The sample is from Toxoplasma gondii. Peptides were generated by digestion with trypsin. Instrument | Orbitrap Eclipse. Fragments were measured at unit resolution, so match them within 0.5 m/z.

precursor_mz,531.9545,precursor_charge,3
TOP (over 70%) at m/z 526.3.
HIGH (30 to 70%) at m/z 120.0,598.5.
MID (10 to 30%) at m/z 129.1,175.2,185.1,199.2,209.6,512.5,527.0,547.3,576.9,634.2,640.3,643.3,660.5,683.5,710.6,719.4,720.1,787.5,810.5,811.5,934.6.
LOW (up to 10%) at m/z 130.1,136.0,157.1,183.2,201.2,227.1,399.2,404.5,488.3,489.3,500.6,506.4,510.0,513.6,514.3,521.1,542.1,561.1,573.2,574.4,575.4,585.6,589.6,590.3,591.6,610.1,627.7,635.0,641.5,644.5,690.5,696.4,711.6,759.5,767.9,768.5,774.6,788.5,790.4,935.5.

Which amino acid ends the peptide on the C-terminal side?
The residue is arginine (R).

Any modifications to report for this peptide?
No reportable modification.

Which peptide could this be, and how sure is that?
RLEPSGFFLESRR (prob. 99%)

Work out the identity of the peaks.
526.3,parent-H2O 3+
120.0,F immonium
598.5,y10 2+
640.3,b6
719.4,y12 2+
175.2,y1
787.5,b7
547.3,y4
129.1,a1
710.6,b12 2+ or y12-H2O 2+
660.5,y5
934.6,b8
641.5,b6 iso1
157.1,y1-H2O
506.4,y8 2+
399.2,b3
788.5,b7 iso1
404.5,y6 2+
935.5,b8 iso1

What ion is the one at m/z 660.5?
The ion y5 gives the peak at m/z 660.5; it corresponds to the last 5 residues (LESRR), charge 1+.

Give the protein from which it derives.
Myosin-B/C (O00936), residues 573 to 585.

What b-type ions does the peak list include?
b3, b6, b7 and b8.

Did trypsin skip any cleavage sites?
2 skipped, after R1 and R12.